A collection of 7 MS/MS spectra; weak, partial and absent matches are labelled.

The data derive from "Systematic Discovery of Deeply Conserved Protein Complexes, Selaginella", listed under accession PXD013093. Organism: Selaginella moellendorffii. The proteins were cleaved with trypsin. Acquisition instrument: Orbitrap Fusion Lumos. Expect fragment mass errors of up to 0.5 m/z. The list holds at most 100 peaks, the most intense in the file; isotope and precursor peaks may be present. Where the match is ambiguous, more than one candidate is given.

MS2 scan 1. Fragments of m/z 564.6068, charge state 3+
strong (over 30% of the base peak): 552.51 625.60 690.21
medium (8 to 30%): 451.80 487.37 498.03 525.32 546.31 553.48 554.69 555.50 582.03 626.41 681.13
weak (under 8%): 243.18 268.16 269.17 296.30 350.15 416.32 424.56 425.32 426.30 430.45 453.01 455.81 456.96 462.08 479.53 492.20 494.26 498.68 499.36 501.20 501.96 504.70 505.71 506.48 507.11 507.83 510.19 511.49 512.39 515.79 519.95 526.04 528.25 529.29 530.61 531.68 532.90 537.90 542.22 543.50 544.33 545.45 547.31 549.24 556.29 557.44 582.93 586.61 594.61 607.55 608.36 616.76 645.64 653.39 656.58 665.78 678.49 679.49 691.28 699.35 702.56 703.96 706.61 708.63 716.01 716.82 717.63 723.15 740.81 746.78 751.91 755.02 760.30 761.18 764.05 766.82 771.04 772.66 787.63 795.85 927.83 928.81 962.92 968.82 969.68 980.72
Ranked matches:
* EALESLM[Oxidation]ADQHYLR: 90%
Bond coverage: 7 of 13
Interpreted peaks: 552.51 [b10++] | 625.60 [y10++] | 690.21 [y11++] | 582.03 [y9++] | 498.03 [y12+++] | 525.32 [y8++] | 451.80 [y7++] | 681.13 [y11-H2O++ or y11-NH3++]

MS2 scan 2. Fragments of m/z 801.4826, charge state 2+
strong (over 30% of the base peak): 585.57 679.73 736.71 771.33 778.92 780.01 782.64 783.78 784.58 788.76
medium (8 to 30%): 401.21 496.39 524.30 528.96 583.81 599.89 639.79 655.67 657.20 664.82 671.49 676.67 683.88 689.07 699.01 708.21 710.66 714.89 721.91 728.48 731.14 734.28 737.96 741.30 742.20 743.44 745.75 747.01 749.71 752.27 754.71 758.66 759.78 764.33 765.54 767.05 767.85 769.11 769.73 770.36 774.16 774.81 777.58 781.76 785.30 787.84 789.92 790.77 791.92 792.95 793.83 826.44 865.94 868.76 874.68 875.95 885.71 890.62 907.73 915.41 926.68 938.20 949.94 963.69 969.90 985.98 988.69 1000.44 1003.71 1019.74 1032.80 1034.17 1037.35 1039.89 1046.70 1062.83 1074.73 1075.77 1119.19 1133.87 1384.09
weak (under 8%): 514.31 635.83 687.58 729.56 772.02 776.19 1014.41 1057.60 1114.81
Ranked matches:
* GPSINALLRHRGLVV: 35%
* something unlisted: 65%
Interpreted peaks: 1062.83 [y9] | 1133.87 [y10]

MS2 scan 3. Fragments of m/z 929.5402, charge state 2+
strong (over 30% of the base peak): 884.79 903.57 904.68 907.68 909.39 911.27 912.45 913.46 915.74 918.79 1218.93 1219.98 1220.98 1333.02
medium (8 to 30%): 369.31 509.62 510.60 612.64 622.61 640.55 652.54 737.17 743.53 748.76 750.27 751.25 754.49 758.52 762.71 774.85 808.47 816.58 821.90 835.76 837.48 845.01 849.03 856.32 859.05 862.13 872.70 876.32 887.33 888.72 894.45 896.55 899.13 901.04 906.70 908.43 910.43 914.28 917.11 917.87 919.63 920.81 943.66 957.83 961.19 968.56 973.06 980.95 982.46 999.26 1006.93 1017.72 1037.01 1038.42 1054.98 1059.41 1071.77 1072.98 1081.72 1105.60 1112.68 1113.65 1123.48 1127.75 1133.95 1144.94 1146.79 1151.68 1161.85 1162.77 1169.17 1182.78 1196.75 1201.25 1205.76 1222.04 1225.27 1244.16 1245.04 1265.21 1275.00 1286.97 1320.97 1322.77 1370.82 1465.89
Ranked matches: no reliable match

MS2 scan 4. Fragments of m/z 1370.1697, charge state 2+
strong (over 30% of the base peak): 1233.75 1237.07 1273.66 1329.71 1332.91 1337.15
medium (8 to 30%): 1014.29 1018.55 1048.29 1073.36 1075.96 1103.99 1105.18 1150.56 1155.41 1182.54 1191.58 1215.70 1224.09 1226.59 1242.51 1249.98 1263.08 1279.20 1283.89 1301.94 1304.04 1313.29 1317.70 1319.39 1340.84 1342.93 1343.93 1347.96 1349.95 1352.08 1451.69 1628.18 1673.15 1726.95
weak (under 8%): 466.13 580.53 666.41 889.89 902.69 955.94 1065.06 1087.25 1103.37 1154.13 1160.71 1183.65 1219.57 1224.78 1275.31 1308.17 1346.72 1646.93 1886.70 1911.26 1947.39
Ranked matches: unassigned

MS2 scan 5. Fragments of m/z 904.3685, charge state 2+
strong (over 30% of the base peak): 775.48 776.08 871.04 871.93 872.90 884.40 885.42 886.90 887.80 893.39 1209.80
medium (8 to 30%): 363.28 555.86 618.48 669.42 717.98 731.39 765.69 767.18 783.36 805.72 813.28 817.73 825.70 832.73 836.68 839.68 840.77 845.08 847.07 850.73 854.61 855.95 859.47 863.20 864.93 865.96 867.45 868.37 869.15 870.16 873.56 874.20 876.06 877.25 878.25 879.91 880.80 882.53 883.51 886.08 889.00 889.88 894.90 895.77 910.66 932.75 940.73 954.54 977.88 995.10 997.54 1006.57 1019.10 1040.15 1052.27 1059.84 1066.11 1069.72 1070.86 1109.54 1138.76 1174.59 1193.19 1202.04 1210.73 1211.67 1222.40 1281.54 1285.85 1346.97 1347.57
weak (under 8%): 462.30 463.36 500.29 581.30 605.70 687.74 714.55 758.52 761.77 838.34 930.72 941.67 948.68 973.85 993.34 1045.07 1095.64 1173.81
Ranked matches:
* EEPDQPSDAGEDSFER: 25%
* something unlisted: 75%
Interpreted peaks: 775.48 [y14++] | 1209.80 [y11] | 783.36 [b7] | 1210.73 [y11 13C] | 669.42 [y12++] | 581.30 [b5-H2O]

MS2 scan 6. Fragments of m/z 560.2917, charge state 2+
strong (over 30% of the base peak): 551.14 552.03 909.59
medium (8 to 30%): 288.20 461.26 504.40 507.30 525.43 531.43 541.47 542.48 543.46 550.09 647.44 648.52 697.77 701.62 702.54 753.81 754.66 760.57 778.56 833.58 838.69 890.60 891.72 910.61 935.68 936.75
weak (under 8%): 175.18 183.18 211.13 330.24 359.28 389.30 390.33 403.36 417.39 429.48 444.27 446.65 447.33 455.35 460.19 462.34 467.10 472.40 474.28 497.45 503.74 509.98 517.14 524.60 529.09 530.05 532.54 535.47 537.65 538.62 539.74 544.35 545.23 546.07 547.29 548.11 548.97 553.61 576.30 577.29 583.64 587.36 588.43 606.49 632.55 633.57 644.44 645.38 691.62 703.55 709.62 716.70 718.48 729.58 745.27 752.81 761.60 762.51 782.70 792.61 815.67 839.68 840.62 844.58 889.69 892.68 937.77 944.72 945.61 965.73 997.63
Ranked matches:
* LDRSSSDALR: 75%
* something unlisted: 25%
Interpreted peaks: 551.14 [parent-H2O++] | 288.20 [y2] | 472.40 [b4] | 211.13 [b2-H2O] | 175.18 [y1] | 474.28 [y4] | 455.35 [b4-NH3] | 359.28 [y3] | 444.27 [a4]

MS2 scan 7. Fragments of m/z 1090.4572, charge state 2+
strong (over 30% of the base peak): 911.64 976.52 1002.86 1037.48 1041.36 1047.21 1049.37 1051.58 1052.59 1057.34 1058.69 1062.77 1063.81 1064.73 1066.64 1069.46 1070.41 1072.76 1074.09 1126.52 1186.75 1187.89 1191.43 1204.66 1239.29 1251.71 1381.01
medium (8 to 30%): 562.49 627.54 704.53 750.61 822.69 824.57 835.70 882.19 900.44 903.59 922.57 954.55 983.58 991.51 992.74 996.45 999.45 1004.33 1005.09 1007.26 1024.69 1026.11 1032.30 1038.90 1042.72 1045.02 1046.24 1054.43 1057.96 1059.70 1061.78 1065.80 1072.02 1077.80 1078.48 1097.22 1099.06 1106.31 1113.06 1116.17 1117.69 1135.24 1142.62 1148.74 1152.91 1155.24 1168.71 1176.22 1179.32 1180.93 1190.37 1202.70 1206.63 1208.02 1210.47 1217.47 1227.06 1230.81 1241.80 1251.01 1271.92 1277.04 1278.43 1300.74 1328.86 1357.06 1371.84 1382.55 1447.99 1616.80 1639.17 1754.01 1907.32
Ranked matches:
* SPEIDEESSTEPETSDGDQK: 55%
* something unlisted: 45%
Interpreted peaks: 976.52 [y9] | 1047.21 [y19++] | 1204.66 [b11] | 1381.01 [y13] | 1206.63 [y11] | 1754.01 [y16] | 562.49 [y5] | 750.61 [y7]